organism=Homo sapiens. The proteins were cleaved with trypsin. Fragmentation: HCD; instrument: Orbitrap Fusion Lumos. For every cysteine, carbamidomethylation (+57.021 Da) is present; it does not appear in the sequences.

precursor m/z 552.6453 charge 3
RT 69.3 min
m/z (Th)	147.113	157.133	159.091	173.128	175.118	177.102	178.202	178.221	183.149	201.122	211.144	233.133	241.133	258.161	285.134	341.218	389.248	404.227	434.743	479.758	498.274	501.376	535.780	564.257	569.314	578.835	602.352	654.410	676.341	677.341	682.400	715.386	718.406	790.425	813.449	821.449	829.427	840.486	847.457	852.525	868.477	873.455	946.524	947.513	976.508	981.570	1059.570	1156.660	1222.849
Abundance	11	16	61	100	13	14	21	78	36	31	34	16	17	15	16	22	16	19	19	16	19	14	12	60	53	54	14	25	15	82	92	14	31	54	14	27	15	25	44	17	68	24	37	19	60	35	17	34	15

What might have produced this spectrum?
{"SLGEIPIVESEIK[+114.0429]K": "95%"}

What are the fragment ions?
y1 147.113, y2 389.248, y5 718.406, y6 847.457, y7 946.524, y9 1156.660, y9++ 578.835, b2 201.122, y6-H2O 829.427, a2 173.128
Further peaks fit a co-eluting peptide: RVNQAIWLLCTGAR (3+), giving y1 175.118, y4 404.227, y5 564.257, b5 569.314, y6 677.341, b6 682.400, y7 790.425, b7 868.477, y8 976.508, b8 981.570